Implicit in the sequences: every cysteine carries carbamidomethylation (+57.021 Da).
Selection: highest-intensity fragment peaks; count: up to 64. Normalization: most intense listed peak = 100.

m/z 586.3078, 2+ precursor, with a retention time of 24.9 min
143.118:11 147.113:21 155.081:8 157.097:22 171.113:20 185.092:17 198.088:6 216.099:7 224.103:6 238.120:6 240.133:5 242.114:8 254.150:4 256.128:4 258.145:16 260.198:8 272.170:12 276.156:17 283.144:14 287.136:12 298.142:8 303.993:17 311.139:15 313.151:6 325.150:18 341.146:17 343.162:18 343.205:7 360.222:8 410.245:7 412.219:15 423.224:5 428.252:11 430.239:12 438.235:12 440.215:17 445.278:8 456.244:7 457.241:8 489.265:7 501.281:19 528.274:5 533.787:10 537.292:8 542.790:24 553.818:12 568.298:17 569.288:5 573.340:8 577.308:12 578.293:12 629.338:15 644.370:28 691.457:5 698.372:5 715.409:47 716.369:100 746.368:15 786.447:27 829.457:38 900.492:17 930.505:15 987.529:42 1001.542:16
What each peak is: 155.081 -> internal PG | 157.097 -> a2+ | 185.092 -> b2+ | 198.088 -> internal SQ-H2O | 216.099 -> internal SQ | 224.103 -> b3-H2O+ | 238.120 -> internal PGT-H2O | 242.114 -> b3+ | 256.128 -> internal PGT | 272.170 -> y2+ | 287.136 -> internal SQA | 325.150 -> b4-H2O+ | 343.162 -> b4+ | 343.205 -> y3+ | 428.252 -> a5+ | 430.239 -> y4+ | 438.235 -> b5-H2O+ | 456.244 -> b5+ | 457.241 -> y9-NH3++ | 501.281 -> y5+ | 533.787 -> y11-H2O++ | 542.790 -> y11++ | 577.308 -> precursor-H2O++ | 629.338 -> y6+ | 716.369 -> y7+ | 829.457 -> y8+ | 930.505 -> y9+ | 987.529 -> y10+
Top candidate: SPGTISQASAPR (99%)
Modifications: none
Elemental formula: C48H82N16O18
Calculated mass: 1170.5993 Da
Precursor mass error: +1.5 ppm
Intensity explained: 50%
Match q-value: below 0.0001
Protein match: Dematin (DMTN, Q08DM1)
Position in protein: 105-116
Residues the ladder does not order: P11-R12

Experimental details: Sample from Bos taurus. Recorded for this sample: material: hypothalamic arcuate nucleus. Protein digestion was performed with trypsin. These are HCD spectra acquired on Q Exactive HF.